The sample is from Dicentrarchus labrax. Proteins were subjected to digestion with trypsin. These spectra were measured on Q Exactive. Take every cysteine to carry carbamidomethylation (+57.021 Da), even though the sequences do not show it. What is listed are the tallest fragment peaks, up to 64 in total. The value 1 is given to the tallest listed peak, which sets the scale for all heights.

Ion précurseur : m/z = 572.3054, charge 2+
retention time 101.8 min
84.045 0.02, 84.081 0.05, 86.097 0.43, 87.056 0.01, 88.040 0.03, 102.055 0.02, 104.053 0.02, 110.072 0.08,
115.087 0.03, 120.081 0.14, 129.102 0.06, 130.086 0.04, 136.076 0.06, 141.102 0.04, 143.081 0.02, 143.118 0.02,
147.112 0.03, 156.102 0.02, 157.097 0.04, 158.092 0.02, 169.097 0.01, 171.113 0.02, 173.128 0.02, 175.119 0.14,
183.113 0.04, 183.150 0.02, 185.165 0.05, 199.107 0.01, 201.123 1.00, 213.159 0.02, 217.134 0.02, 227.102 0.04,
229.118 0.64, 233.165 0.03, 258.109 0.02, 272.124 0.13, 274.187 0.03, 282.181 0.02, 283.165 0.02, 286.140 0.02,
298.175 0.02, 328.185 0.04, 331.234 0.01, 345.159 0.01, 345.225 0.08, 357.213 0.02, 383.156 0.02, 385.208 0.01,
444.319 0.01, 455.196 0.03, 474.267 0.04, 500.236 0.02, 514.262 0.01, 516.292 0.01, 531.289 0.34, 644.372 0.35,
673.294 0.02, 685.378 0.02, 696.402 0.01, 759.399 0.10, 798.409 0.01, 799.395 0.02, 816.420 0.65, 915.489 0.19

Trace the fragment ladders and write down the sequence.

The precursor ion (m/z 572.3054, charge 2+) has a neutral mass of 1142.596 Da.

y series, C-terminal end first, starting from the mass of water plus a proton (19.018):
y1 175.119: +156.101 = R
y2 274.187: +99.068 = V
y3 345.225: +71.038 = A
y4 474.267: +129.042 = E
y5 531.289: +57.022 = G
y6 644.372: +113.083 = L/I
y7 759.399: +115.027 = D
y8 816.420: +57.021 = G
y9 915.489: +99.069 = V
The whole peptide (MH+) lies 228.11 above the last y ion, matching tentatively D + L/I, or E + V, order unknown

b series, reading in from the N-terminus, initial value a proton (1.007):
b2 229.118: +228.111 = tentatively D + L/I, or E + V, or M + P, order unknown
b3 328.185: +99.067 = V
b4 385.208: +57.023 = G
b5 500.236: +115.028 = D

What the steps support is [228.111]VGDLGEAVR; they leave the rest open. L = Leu or Ile.

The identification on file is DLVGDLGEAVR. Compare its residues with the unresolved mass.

DL weighs 228.111, for the gap of 228.111.
Calculated mass 1142.593 Da; observed 1142.596 Da.

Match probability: 0.99
Peak identities: 175.119 is y1 | 274.187 is y2 | 345.225 is y3 | 474.267 is y4 | 531.289 is y5 | 644.372 is y6 | 759.399 is y7 | 816.420 is y8 | 915.489 is y9 | 229.118 is b2 | 328.185 is b3 | 385.208 is b4 | 500.236 is b5 | 158.092 is y1-NH3 | 514.262 is y5-NH3 | 798.409 is y8-H2O | 88.040 is a1 | 201.123 is a2 | 357.213 is a4 | 129.102 is int VG-CO | 143.118 is int LG-CO | 157.097 is int VG | 171.113 is int LG | 185.165 is int LV-CO | 213.159 is int LV | 258.109 is int GEA | 272.124 is int VGD | 286.140 is int GDL | 84.045 is immonium E-H2O | 86.097 is immonium L/I | 102.055 is immonium E